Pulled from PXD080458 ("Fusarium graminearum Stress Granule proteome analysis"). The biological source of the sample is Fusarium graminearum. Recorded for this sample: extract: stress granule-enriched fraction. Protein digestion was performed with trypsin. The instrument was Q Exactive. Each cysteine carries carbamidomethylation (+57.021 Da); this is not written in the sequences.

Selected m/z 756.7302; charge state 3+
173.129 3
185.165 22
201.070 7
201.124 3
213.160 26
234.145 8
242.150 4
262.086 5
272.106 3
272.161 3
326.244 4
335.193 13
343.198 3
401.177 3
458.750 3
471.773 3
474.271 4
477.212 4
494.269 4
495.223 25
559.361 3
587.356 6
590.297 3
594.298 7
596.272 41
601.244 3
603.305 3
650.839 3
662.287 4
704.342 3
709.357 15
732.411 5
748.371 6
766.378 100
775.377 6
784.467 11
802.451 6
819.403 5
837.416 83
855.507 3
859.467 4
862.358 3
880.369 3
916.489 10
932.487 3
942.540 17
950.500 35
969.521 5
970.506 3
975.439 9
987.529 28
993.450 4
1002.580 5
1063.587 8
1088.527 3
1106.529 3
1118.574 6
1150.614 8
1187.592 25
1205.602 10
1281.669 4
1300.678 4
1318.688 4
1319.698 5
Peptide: IVLGGFSQGGAMSLLAGLTCTSK
Probability: 99%
Mods: only the fixed ones
Molecular formula: C98H166N26O31S2
Calculated monoisotopic mass: 2267.1654 Da
Mass error: +1.5 ppm
Cleavages seen: 17 of 22
Source protein: Acyl-protein thioesterase 1 (FGRAMPH1_01T20223, Q4I8Q4)
Residues: 119-141
Precursor neutral mass: 2267.169 Da
What each peak is: [(173.129, "int(SL-CO)"), (185.165, "a2"), (201.124, "int(SL)"), (213.160, "b2"), (234.145, "y2"), (242.150, "int(LAG)"), (262.086, "int(TC)"), (272.161, "int(GLT)"), (326.244, "b3"), (335.193, "y3"), (343.198, "int(AGLT)"), (477.212, "y4-H2O"), (495.223, "y4"), (559.361, "a6"), (587.356, "b6"), (596.272, "y5"), (709.357, "y6"), (748.371, "y7-H2O"), (766.378, "y7"), (802.451, "b8"), (819.403, "y8-H2O"), (837.416, "y8"), (859.467, "b9"), (916.489, "b10"), (932.487, "y9-H2O"), (950.500, "y9"), (969.521, "b11-H2O"), (970.506, "b11-NH3"), (987.529, "b11"), (1063.587, "y10"), (1118.574, "b12"), (1150.614, "y11"), (1187.592, "b13-H2O"), (1205.602, "b13"), (1300.678, "b14-H2O"), (1318.688, "b14"), (1319.698, "b14 iso1")]